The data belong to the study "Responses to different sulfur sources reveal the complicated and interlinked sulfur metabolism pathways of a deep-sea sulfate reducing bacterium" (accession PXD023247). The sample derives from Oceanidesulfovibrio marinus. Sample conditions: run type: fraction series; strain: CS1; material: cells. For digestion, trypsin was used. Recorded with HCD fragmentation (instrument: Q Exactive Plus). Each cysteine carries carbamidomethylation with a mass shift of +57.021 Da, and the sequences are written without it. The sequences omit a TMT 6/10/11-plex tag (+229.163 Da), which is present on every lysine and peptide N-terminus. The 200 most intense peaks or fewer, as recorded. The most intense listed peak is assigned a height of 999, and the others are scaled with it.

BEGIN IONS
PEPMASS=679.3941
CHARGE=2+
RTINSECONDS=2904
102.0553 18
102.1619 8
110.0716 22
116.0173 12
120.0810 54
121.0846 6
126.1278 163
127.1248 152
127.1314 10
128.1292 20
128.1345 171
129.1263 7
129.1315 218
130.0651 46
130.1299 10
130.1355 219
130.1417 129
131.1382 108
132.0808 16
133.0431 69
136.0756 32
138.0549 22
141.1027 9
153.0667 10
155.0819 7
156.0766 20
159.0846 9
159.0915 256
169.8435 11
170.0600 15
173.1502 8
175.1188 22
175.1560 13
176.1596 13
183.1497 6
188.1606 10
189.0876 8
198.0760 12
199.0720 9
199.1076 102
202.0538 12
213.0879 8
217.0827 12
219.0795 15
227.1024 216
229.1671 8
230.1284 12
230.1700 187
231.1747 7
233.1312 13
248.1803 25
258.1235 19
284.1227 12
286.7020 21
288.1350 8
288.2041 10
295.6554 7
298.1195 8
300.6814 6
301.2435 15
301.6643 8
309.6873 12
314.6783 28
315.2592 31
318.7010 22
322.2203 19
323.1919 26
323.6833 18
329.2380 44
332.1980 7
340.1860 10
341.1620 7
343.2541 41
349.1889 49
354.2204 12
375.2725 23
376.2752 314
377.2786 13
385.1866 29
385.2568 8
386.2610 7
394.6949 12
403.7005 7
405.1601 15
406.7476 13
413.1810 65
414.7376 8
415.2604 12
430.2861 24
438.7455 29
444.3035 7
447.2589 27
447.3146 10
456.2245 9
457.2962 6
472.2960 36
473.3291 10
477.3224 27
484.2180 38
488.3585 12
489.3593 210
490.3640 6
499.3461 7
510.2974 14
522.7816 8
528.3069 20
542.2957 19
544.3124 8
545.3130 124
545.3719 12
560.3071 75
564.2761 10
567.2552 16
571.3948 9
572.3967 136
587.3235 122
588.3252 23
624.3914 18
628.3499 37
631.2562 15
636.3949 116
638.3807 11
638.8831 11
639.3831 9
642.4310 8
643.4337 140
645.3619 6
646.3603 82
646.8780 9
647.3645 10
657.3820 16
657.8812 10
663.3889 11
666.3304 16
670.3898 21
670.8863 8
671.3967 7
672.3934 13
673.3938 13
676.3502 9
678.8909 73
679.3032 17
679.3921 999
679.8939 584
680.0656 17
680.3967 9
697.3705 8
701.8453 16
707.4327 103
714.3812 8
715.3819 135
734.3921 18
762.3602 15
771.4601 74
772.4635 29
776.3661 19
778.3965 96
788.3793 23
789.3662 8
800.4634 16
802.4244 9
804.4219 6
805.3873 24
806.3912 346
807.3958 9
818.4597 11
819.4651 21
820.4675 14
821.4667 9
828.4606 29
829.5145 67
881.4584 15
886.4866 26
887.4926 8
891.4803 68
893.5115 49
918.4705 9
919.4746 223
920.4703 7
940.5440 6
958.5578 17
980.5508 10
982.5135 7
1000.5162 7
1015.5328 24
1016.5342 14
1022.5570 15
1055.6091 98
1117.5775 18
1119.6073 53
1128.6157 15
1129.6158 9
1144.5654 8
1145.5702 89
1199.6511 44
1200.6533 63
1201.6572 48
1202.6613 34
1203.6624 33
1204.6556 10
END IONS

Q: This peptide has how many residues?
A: Residues: 7.

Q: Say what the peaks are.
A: 376.2752 (y1 +K) | 477.3224 (y2 +T) | 624.3914 (y3 +F) | 771.4601 (y4 +F) | 886.4866 (y5 +D) | 1015.5328 (y6 +E) | 343.2541 (b1 +L) | 472.2960 (b2 +E) | 587.3235 (b3 +D) | 734.3921 (b4 +F) | 881.4584 (b5 +F) | 982.5135 (b6 +T) | 315.2592 (a1) | 444.3035 (a2) | 670.3898 (precursor-H2O++) | 679.3921 (precursor++) | 102.0553 (imm(E)) | 120.0810 (imm(F)) | 230.1700 (whole tag) | 126.1278 (tag reporter) | 127.1248 (tag reporter) | 127.1314 (tag reporter) | 128.1292 (tag reporter) | 128.1345 (tag reporter) | 129.1263 (tag reporter) | 129.1315 (tag reporter) | 130.1299 (tag reporter) | 130.1355 (tag reporter) | 130.1417 (tag reporter) | 131.1382 (tag reporter) | 121.0846 (imm(F) iso1) | 231.1747 (whole tag iso1) | 377.2786 (y1 iso1) | 588.3252 (b3 iso1) | 670.8863 (precursor-H2O++ iso1) | 679.8939 (precursor++ iso1) | 680.3967 (precursor++ iso2) | 772.4635 (y4 iso1) | 887.4926 (y5 iso1)

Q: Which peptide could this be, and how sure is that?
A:
1. LEDFFTK - 99%
Probable second peptide in the scan: VTDTCIPEWAM[Oxidation]LK, charge 3, m/z 680.03; its peaks: 430.2861 (b2) | 489.3593 (y2) | 545.3130 (b3) | 636.3949 (y3) | 646.3603 (b4) | 707.4327 (y4) | 806.3912 (b5) | 893.5115 (y5) | 919.4746 (b6) | 1016.5342 (b7) | 1022.5570 (y6) | 1119.6073 (y7) | 1145.5702 (b8)